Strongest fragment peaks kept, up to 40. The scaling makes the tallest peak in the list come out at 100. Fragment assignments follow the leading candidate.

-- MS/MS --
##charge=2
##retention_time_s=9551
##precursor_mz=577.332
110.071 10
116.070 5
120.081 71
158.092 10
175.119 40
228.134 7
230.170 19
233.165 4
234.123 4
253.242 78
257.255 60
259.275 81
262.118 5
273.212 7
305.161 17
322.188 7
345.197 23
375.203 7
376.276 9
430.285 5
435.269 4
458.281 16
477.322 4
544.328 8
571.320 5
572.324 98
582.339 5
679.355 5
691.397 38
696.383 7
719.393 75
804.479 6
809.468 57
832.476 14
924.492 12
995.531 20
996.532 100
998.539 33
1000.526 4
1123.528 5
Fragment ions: 175.119 = y1 +R, 322.188 = y2 +F, 435.269 = y3 +I, 582.339 = y4 +F, 696.383 = y5 +N, 809.468 = y6 +L, 345.197 = b1 +[TMT6plex]-D, 458.281 = b2 +L, 572.324 = b3 +N, 719.393 = b4 +F, 832.476 = b5 +I, 158.092 = y1-NH3, 305.161 = y2-NH3, 679.355 = y5-NH3, 430.285 = a2, 544.328 = a3, 691.397 = a4, 804.479 = a5, 228.134 = int LN, 234.123 = int NF-CO, 262.118 = int NF, 375.203 = int LNF, 120.081 = imm(F), 230.170 = cleaved tag
Proposed peptide: [TMT6plex]-DLNFIFR
How sure: firm, 99%
Lower-ranked matches: nothing close
Modifications: a TMT 6/10/11-plex tag on the N-terminus
Formula: C52[13C]4H85N12[15N]O13
Intensity explained: 56%
Bonds covered: 6 of 6
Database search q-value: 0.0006
Measured neutral mass: 1152.649 Da

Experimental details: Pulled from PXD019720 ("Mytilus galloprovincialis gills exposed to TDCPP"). The material is from Mytilus galloprovincialis. Experimental condition: run type: fraction series; material: gills; mixed conditions: control, solvent control (acetone) and TDCPP 10 µg/L at 7 and 28 days; extract: high pH reversed-phase peptide fraction; fraction: fraction 7. enzyme=trypsin. The experiment used LTQ Orbitrap Elite as its mass spectrometer.